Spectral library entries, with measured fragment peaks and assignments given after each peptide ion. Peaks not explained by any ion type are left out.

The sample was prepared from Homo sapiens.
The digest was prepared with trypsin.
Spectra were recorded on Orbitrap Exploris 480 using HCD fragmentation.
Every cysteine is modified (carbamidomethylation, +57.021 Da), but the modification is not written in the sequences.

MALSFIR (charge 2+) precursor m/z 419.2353
peak_mz = 120.080 intensity = 21 assignment = imm F
peak_mz = 175.090 intensity = 74 assignment = a2
peak_mz = 175.119 intensity = 22 assignment = y1
peak_mz = 203.085 intensity = 40 assignment = b2
peak_mz = 435.267 intensity = 13 assignment = y3
peak_mz = 522.300 intensity = 69 assignment = y4
peak_mz = 635.385 intensity = 100 assignment = y5
peak_mz = 706.428 intensity = 73 assignment = y6
How sure: secure, 99%